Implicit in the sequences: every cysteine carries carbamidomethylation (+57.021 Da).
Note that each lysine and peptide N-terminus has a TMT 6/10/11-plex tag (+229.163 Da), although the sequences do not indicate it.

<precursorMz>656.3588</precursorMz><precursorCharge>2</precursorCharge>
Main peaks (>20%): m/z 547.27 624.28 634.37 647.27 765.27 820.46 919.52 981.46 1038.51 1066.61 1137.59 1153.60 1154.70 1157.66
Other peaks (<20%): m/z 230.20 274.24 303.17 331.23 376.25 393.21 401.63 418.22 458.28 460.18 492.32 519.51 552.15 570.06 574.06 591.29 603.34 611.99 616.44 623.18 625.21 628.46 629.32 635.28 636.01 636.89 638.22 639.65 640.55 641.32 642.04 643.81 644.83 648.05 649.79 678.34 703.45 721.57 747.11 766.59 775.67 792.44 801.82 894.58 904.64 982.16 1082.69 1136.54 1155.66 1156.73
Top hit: TSESSVVFAR (confidence 99%)
Modifications: only the fixed ones
Chemical formula: C54[13C]4H95N14[15N]O19
Monoisotopic mass: 1310.7033 Da
Precursor mass error: -0.2 ppm
Explained intensity: 46%
Backbone bonds with an ion: 9 of 9
Protein's organism: Paratrimastix pyriformis
Ion assignments:
  303.17 a1
  331.23 b1
  376.25 y3-17
  393.21 y3
  418.22 b2
  492.32 y4
  547.27 b3
  591.29 y5
  634.37 b4
  635.28 b4 M+1
  647.27 precursor-18^2
  678.34 y6
  703.45 b5-18
  792.44 a6
  820.46 b6
  894.58 y8
  919.52 b7
  981.46 y9
  1066.61 b8
  1137.59 b9

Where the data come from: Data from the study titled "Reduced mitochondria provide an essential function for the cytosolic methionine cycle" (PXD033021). Source organism: Paratrimastix pyriformis. The sample: material: cells; tmt channels: differential centrifugation subcellular fractions (LOPIT). Proteolysis was carried out with trypsin. Fragmentation was carried out by CID, with Orbitrap Fusion as the instrument. Low-resolution MS/MS; allow 0.5 m/z on fragment masses.